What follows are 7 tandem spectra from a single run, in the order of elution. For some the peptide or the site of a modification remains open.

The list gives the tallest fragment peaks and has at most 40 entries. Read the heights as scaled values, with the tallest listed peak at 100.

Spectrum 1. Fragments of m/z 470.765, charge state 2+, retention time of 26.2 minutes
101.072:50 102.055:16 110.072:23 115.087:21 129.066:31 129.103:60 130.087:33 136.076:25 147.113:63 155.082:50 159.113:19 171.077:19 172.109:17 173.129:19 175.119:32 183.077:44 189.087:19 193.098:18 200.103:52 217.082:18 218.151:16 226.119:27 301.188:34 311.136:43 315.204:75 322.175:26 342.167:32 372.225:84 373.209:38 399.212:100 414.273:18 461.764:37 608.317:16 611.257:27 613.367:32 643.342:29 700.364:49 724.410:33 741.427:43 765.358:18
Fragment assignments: y1 +K at 147.113; y2 +A at 218.151; y3 +P at 315.204; y4 +V at 414.273; y6 +AQ at 613.367; y7 +Q at 741.427; b2 +QA at 200.103; y1-H2O at 129.103; y1-NH3 at 130.087; b2-NH3 at 183.077; b3-NH3 at 311.136; b6-H2O at 608.317; a1 at 101.072; a2 at 172.109; precursor-H2O++ at 461.764
Potential peptides: {"QAQAQVPAK": "99%"}

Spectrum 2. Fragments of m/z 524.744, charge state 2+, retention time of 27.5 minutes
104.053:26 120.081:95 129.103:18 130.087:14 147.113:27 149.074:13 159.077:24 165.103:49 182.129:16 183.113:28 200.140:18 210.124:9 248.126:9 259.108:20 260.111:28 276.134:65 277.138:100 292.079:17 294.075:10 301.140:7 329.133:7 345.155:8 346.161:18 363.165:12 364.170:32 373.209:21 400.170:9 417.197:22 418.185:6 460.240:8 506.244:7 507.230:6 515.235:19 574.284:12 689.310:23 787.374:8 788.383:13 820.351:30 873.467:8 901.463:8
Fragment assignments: y1 +K at 147.113; y3 +PE at 373.209; y4 +S at 460.240; y5 +N at 574.284; y6 +D at 689.310; y6++ at 345.155; y7 +M at 820.351; y1-H2O at 129.103; y1-NH3 at 130.087; b2-H2O at 210.124; a2 at 200.140; precursor-H2O++ at 515.235; imm. M at 104.053
Potential peptides: {"QVMDNSPEK at M+1": "99%"}

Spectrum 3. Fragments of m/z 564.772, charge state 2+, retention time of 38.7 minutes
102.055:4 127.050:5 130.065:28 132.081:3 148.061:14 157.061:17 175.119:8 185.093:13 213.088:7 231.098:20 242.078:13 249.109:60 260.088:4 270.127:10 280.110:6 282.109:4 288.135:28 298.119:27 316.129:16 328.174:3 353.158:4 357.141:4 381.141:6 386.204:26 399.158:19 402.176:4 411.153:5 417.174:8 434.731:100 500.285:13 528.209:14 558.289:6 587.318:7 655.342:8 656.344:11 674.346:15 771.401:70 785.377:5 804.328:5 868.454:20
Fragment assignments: y1 +R at 175.119; y4 +PVE at 500.285; y5 +S at 587.318; y6 +S at 674.346; y7 +P at 771.401; y7++ at 386.204; y8 +P at 868.454; y8++ at 434.731; b3 +GSD at 260.088; b4 +P at 357.141; y6-H2O at 656.344; b2-H2O at 127.050; b3-H2O at 242.078; int. PS at 185.093; int. DP at 213.088; imm. E at 102.055
Potential peptides: {"GSDPPSSPVER at M+1": "99%"}

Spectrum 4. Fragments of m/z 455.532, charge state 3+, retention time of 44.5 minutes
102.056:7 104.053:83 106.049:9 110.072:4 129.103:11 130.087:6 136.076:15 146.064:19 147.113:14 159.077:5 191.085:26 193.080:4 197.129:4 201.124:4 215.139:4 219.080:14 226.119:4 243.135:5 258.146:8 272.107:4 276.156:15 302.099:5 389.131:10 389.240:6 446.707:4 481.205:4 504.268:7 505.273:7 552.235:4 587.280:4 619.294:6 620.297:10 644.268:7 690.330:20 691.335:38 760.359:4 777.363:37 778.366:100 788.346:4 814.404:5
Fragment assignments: y1 +K at 147.113; y2 +E at 276.156; y4 +EM[Oxidation] at 552.235; b5 at 644.268; y1-H2O at 129.103; y1-NH3 at 130.087; y2-H2O at 258.146; int. DHLD at 481.205; imm. E at 102.056; imm. M at 104.053; imm. H at 110.072; imm. Y at 136.076
Potential peptides: {"YDHLDPAEM[Oxidation]EK at M+1": "75%", "EDDLDSWDLEK": "15%", "another sequence or form": "10%"}
More than one peptide fits the precursor and some of the fragments.

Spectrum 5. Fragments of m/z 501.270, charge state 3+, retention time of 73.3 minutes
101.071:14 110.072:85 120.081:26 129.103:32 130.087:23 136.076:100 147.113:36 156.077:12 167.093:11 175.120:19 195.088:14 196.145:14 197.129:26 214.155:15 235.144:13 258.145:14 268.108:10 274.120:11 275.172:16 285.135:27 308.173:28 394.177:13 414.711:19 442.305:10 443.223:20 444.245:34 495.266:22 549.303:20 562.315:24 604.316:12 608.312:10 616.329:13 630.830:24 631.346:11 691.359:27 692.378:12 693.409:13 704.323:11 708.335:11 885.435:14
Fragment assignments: y1 +R at 175.120; y4 +AMK[Carbamidomethyl] at 562.315; y5 +E at 691.359; y6++ +H at 414.711; y7 +G at 885.435; y7++ at 443.223; y9++ +VL at 549.303; y10++ +Y at 630.830; a1 at 101.071; a2 at 214.155; precursor-H2O+++ at 495.266; int. GH-CO at 167.093; int. GH at 195.088; int. LGH at 308.173; imm. H at 110.072; imm. Y at 136.076
Potential peptides: {"QLYVLGHEAMK[Carbamidomethyl]R": "70%", "QLYVLGHEAM[Carbamidomethyl]KR": "5%", "another sequence or form": "25%"}
These differ only in where the modification sits.

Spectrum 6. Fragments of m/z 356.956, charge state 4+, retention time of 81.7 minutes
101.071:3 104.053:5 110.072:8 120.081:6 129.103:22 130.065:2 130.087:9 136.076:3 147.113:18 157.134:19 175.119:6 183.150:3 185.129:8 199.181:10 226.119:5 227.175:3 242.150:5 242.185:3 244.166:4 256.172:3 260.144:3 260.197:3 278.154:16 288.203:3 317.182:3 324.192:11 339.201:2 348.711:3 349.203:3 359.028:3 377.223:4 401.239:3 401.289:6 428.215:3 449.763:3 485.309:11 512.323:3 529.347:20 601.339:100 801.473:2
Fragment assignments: y1 +K at 147.113; y7 at 801.473; y7++ at 401.239; y8++ +P at 449.763; b2 +LA at 185.129; b4 +DQ at 428.215; y1-H2O at 129.103; y1-NH3 at 130.087; a2 at 157.134; imm. Q at 101.071; imm. H at 110.072
Potential peptides: {"LADQVPPLGHLHK": "75%", "another sequence or form": "25%"}

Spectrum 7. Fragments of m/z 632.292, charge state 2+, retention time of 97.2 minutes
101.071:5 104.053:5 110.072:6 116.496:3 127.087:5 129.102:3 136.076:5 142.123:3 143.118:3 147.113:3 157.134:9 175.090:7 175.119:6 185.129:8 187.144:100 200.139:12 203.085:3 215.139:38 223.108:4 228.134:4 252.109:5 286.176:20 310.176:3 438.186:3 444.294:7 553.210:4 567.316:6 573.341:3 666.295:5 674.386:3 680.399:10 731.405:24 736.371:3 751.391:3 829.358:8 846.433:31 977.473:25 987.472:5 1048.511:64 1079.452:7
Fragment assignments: y1 +K at 147.113; y3 +C[Carbamidomethyl]M at 438.186; y4 +D at 553.210; y5 +I at 666.295; y6 +Y at 829.358; y8 +SY at 1079.452; b2 +LA at 185.129; y1-H2O at 129.102; a2 at 157.134; imm. M at 104.053; imm. Y at 136.076
Potential peptides: {"LASYYIDC[Carbamidomethyl]MK": "90%"}

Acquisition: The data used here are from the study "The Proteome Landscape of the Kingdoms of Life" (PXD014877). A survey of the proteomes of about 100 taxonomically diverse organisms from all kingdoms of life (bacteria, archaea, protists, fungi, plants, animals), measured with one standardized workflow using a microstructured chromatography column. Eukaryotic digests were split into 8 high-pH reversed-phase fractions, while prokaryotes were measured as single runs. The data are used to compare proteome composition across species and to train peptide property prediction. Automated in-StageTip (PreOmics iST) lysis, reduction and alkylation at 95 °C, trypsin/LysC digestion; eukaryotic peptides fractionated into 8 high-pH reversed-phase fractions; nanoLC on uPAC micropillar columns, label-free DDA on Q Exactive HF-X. The sample: organism: Gallus gallus; fraction: high-pH fraction 7. Digest: trypsin. Acquired with HCD fragmentation.